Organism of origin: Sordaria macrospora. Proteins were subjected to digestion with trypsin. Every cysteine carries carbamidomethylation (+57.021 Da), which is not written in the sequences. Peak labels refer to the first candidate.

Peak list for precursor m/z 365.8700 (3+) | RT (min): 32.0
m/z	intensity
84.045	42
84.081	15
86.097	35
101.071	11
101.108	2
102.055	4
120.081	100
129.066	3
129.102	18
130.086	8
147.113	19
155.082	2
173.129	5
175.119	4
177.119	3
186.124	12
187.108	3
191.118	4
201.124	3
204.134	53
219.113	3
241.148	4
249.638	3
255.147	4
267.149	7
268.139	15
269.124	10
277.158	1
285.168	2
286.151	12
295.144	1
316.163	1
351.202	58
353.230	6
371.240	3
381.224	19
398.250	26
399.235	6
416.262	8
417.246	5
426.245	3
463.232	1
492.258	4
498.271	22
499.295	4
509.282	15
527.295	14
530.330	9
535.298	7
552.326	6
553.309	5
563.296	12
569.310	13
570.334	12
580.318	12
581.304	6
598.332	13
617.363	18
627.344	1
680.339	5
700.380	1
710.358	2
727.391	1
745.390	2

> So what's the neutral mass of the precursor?
1094.588 Da; that is (m/z − 1.00728) times 3.

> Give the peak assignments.
120.081 F immonium | 351.202 y3+ | 204.134 y2+ | 84.045 E-H2O immonium | 86.097 L/I immonium | 398.250 internal RIQ | 498.271 y4+ | 381.224 b3-H2O+ | 147.113 y1+ | 129.102 y1-H2O+ | 84.081 K-NH3 immonium | 509.282 b4-H2O+ | 268.139 b2-H2O+ | 527.295 b4+ | 598.332 b5+ | 569.310 y5+ | 286.151 b2+ | 580.318 b5-H2O+ | 570.334 a5+ | 186.124 y2-H2O+ | 101.071 Q immonium | 269.124 b2-NH3+ | 130.086 y1-NH3+ | 267.149 internal FF-CO | 581.304 b5-NH3+ | 399.235 b3+ | 680.339 y6-NH3+ | 191.118 b3-H2O++ | 102.055 a1+ | 499.295 a4+ | 255.147 b4-H2O++ | 371.240 a3+ | 219.113 internal AF | 187.108 y2-NH3+ | 249.638 y4++ | 101.108 K immonium | 295.144 internal FF | 727.391 b6-H2O+

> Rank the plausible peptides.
{"ERIQAFFGK": "99%"}

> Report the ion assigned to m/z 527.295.
m/z 527.295 is identified as b4+, representing the first 4 residues (ERIQ), charge 1+.

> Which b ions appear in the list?
b2, b3, b4 and b5.

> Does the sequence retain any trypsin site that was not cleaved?
missed=1; after R2.

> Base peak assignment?
Identity of m/z 120.081: F immonium - the immonium ion of phenylalanine.